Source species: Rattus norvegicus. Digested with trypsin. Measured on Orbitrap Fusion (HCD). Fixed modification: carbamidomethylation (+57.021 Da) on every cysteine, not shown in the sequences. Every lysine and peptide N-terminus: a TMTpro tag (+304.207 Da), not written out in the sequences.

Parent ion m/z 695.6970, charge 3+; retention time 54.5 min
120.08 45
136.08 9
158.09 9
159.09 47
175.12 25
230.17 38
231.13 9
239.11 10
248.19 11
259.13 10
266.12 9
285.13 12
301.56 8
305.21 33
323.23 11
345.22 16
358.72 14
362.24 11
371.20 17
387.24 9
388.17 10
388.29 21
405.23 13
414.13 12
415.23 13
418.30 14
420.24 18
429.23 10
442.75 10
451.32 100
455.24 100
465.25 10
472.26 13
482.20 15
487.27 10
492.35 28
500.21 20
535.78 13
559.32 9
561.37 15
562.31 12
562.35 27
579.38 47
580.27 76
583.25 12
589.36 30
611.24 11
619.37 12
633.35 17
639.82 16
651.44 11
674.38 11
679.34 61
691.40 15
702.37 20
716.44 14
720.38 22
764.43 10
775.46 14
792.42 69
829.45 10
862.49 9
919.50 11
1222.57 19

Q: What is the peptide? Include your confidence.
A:
1) CDVLWEDFHQK (99%)

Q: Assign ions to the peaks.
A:
mz,ion
120.08,imm(F)
159.09,imm(W)
305.21,cleaved tag
358.72,y3 2+
451.32,y1
465.25,b1
561.37,y2-H2O
562.35,y2-NH3
579.38,y2
580.27,b2
679.34,b3
716.44,y3
764.43,a4
792.42,b4
1222.57,b7

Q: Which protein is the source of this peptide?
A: Amphiphysin (Amph, O08838), residues 102 to 112.

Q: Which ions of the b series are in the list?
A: b1, b2, b3, b4 and b7.